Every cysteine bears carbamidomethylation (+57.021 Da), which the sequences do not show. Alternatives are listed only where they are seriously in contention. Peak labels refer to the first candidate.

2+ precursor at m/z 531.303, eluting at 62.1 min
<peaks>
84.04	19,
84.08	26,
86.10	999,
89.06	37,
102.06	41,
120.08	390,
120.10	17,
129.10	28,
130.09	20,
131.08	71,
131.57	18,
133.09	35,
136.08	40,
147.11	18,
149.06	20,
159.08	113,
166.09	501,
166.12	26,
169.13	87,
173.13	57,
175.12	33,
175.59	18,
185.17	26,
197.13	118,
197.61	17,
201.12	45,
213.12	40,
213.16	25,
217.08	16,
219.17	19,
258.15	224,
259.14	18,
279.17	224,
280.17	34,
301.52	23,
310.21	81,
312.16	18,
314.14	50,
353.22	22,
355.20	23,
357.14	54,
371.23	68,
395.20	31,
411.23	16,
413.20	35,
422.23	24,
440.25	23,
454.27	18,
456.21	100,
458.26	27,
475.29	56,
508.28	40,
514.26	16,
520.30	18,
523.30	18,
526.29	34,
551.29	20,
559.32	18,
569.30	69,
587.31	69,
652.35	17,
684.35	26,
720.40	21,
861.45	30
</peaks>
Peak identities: 166.09 (y1); 279.17 (y2); 475.29 (y4); 159.08 (b2); 258.15 (b3); 371.23 (b4); 458.26 (b5); 587.31 (b6); 353.22 (b4-H2O); 440.25 (b5-H2O); 569.30 (b6-H2O); 131.08 (a2); 169.13 (int. PV-CO); 173.13 (int. LS-CO); 185.17 (int. VL-CO); 197.13 (int. PV); 201.12 (int. LS); 213.16 (int. VL); 217.08 (int. SE); 310.21 (int. PVL); 314.14 (int. SEP); 413.20 (int. SEPV); 84.04 (imm E-H2O); 86.10 (imm L/I); 102.06 (imm E); 120.08 (imm F)
Rank 1: SAVLSEPVLF [confident]
Modifications: none | Elemental formula: C50H80N10O15 | Cleavages seen: 7 of 9 | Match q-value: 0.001 | Protein match: Oxaloacetate tautomerase FAHD1, mitochondrial (FAHD1, Q6P587) | Location: 33-42 | Organism: Homo sapiens | Neutral mass: 1060.591 Da | Residues the ladder does not order: S1-A2, P7-V8

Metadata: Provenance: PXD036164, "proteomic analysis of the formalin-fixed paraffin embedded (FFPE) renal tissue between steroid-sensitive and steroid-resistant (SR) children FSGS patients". The origin of the sample is Homo sapiens. Proteolysis was carried out with trypsin. Instrument and fragmentation method: Q Exactive HF, HCD.